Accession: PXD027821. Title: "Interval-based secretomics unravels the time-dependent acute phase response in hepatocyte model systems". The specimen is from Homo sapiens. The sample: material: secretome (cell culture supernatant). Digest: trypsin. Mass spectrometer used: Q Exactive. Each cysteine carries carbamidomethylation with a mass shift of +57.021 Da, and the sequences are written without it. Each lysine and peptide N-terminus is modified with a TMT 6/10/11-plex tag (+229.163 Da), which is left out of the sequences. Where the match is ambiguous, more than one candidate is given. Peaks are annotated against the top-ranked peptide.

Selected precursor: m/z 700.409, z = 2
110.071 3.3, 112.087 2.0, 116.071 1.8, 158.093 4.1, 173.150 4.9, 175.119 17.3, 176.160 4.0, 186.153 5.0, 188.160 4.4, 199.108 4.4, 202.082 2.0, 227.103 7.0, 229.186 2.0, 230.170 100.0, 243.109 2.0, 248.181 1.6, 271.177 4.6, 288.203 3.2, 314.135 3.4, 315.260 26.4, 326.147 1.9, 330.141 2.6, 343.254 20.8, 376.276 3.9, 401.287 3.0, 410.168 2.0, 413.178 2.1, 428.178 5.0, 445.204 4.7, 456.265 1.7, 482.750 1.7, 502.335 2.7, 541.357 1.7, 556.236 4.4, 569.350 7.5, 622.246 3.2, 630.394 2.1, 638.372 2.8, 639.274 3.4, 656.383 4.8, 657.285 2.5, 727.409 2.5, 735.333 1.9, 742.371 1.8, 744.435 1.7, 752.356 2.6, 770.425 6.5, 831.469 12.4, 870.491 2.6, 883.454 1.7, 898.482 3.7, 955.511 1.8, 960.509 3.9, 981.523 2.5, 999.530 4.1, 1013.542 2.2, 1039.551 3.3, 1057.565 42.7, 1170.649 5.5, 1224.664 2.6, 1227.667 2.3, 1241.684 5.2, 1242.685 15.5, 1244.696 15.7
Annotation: 112.087 -> immonium R-NH3 | 158.093 -> y1-NH3+ | 175.119 -> y1+ | 199.108 -> internal PE-CO | 202.082 -> internal SN | 227.103 -> internal PE | 230.170 -> tag ion | 243.109 -> internal NQ | 271.177 -> y2-NH3+ | 288.203 -> y2+ | 314.135 -> internal PES | 315.260 -> a1+ | 330.141 -> internal SNQ | 343.254 -> b1+ | 401.287 -> y3+ | 428.178 -> internal PESN | 502.335 -> y4+ | 541.357 -> a3+ | 556.236 -> internal PESNQ | 569.350 -> b3+ | 630.394 -> y5+ | 638.372 -> b4-H2O+ | 656.383 -> b4+ | 657.285 -> internal PESNQT | 727.409 -> y6-NH3+ | 744.435 -> y6+ | 770.425 -> b5+ | 831.469 -> y7+ | 870.491 -> a6+ | 898.482 -> b6+ | 960.509 -> y8+ | 981.523 -> b7-H2O+ | 999.530 -> b7+ | 1039.551 -> y9-H2O+ | 1057.565 -> y9+
Proposed peptide: LPESNQTLLR
ID confidence: 99%
PTMs: only the fixed ones; Calculated mass: 1398.8034 Da; Backbone bonds with an ion: 9 of 9; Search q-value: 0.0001; Source protein: Tubulin-specific chaperone D (TBCD, Q9BTW9); Location: 285-294